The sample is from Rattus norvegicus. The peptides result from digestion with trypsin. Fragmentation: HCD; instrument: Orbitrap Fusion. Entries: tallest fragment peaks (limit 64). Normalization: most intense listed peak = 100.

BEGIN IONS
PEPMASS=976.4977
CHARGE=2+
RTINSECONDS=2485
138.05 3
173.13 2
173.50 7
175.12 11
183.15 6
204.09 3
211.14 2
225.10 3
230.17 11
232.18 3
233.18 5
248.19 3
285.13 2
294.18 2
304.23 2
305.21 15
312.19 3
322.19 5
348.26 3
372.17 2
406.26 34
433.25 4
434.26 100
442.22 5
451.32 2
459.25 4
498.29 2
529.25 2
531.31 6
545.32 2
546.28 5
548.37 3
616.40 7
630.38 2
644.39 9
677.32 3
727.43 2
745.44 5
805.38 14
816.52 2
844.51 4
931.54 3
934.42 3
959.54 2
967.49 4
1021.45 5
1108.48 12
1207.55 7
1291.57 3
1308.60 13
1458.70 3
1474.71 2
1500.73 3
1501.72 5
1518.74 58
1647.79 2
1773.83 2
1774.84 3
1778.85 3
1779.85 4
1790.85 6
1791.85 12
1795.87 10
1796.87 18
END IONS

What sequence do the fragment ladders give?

Since the precursor at m/z 976.4977 has charge 2+, its neutral mass is 1950.981 Da.

y series, read from the C-terminus, starting from water plus a proton (19.018):
y1 175.12: +156.10 = R
y2 322.19: +147.07 = F
y3 459.25: +137.06 = H
y4 546.28: +87.03 = S
y5 677.32: +131.04 = M
y6 805.38: +128.06 = Q
y7 934.42: +129.04 = E
y8 1021.45: +87.03 = S
y9 1108.48: +87.03 = S
y10 1207.55: +99.07 = V
y11 1308.60: +101.05 = T
y13 1518.74: +210.14 = a gap, perhaps L/I + P
Gap between the last y ion and the whole peptide (MH+): 433.25 = E with the terminal +304.21

The b ladder begins at 1.007 (a proton) and is read from the N-terminus:
b1 434.26: +433.25 = E with the terminal +304.21
b2 531.31: +97.05 = P
b3 644.39: +113.08 = L/I
b4 745.44: +101.05 = T
b5 844.51: +99.07 = V
b6 931.54: +87.03 = S

Matched to (tmtpro)-EPITVSSEQMSHFR, 1950.979 Da calc. Caveat: nothing in these steps tells L from I.

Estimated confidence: 0.99
Interpreted peaks:
y1+ +R 175.12
y2+ +F 322.19
y3+ +H 459.25
y4+ +S 546.28
y5+ +M 677.32
y6+ +Q 805.38
y7+ +E 934.42
y8+ +S 1021.45
y9+ +S 1108.48
y10+ +V 1207.55
y11+ +T 1308.60
y13+ +PI 1518.74
b1+ +(tmtpro)-E 434.26
b2+ +P 531.31
b3+ +I 644.39
b4+ +T 745.44
b5+ +V 844.51
b6+ +S 931.54
y3-NH3+ 442.22
y4-NH3+ 529.25
y11-NH3+ 1291.57
y13-H2O+ 1500.73
y13-NH3+ 1501.72
b4-H2O+ 727.43
a1+ 406.26
a3+ 616.40
a5+ 816.52
prec-H2O++ 967.49
internal PI-CO 183.15
internal PI 211.14
internal SH 225.10
internal HF 285.13
internal PIT-H2O 294.18
internal PIT 312.19
internal SHF 372.17
internal PITVS 498.29
cleaved tag 305.21